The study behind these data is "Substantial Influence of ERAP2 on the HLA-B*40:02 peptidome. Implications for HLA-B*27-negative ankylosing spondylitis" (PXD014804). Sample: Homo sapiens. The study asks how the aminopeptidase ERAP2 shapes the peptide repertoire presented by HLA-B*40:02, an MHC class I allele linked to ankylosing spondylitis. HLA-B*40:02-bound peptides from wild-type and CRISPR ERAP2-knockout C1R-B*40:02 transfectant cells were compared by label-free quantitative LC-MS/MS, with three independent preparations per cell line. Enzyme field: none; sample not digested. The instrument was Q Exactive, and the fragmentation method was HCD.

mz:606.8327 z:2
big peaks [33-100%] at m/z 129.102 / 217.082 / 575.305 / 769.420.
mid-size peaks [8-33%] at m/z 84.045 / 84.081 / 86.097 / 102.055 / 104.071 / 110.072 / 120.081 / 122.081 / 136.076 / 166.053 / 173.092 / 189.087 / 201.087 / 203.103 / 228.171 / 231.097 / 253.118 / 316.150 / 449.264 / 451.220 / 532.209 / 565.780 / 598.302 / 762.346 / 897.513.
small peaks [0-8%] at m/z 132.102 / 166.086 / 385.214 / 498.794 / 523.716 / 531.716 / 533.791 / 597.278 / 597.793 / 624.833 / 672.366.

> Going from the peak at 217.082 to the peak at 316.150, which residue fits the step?
They sit 99.068 apart, and that matches valine (V) (residue mass 99.068).

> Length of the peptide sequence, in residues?
Residues: 11.

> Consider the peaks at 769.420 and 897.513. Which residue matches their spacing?
The gap equals 128.093 and corresponds to lysine (K), which has a residue mass of 128.095.

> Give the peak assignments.
y6: 672.37
y7: 769.42
y7²⁺: 385.21
y8: 897.51
y8²⁺: 449.26
y9²⁺: 498.79
b2: 217.08
b3: 316.15
y2-H2O: 173.09
a2: 189.09
internal VK: 228.17
imm E-H2O: 84.05
imm K-NH3: 84.08
imm L/I: 86.10
imm E: 102.06

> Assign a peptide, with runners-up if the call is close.
SEVKPPRDITA
Probability: 99%

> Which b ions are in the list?
b2 and b3.

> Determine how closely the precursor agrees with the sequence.
Calculation gives m/z 606.8328, hence an error of -0.1 ppm.

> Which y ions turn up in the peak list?
y6, y7, y8 and y9.